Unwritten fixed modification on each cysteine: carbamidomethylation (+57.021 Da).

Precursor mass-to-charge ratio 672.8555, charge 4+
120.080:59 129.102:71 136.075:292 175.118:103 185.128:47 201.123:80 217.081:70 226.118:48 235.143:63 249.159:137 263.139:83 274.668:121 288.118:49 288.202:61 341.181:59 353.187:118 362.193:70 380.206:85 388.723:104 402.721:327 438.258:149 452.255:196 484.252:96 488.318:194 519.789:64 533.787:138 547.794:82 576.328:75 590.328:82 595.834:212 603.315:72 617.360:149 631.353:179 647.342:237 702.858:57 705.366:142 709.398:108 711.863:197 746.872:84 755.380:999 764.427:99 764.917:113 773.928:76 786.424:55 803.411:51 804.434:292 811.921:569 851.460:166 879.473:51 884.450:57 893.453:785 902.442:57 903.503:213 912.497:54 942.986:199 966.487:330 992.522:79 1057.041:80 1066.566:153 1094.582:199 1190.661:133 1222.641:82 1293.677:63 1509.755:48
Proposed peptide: NKHPVEVVYLSEAQKDSFESILR (confidence 99%)
Formula: C120H190N32O38; Calculated monoisotopic mass: 2687.3919 Da; Mass error: +0.4 ppm; Explained intensity: 81%; Source protein: Putative pre-mRNA-splicing factor ATP-dependent RNA helicase DHX32 (DHX32, Q7L7V1); Protein's organism: Homo sapiens; Neutral mass: 2687.393 Da; Stretches of unproven order: N1-H3, P4-V5, S20-I21
Peak assignments: 755.380 is y13++ | 893.453 is y15++ | 811.921 is y14++ | 966.487 is y8 | 402.721 is b7++ | 136.075 is Y immonium | 804.434 is b7 | 647.342 is y11++ | 903.503 is b8 | 1094.582 is y9 | 942.986 is y16++ | 711.863 is y12++ | 452.255 is b8++ | 488.318 is y4 | 851.460 is y7 | 1066.566 is b9 | 617.360 is y5 | 705.366 is b6 | 533.787 is b9++ | 353.187 is b6++ | 175.118 is y1 | 764.427 is y6 | 380.206 is b3 | 746.872 is y13-NH3++ | 263.139 is int. VY | 1222.641 is y10 | 590.328 is b10++ | 547.794 is y9++ | 201.123 is int. LS | 1057.041 is y18++ | 992.522 is y17++ | 576.328 is b5 | 603.315 is y10-NH3++ | 217.081 is int. SE | 362.193 is b3-H2O | 1293.677 is y11 | 235.143 is int. VY-CO | 288.202 is y2 | 120.080 is F immonium | 702.858 is y12-H2O++ | 884.450 is y15-H2O++ | 786.424 is b7-H2O | 803.411 is y14-NH3++ | 288.118 is int. SEA | 1509.755 is y13 | 226.118 is b2-NH3

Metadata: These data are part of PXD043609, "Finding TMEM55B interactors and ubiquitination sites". The sample was taken from Homo sapiens. Sample details: strain: U2OS; material: cells; genotype: overexpression of TMEM55B-GFP; extract: GFP immunoprecipitation, gel bands. Cleaved with trypsin. Mass spectrometer: Orbitrap Fusion Lumos. Fragmentation method: HCD.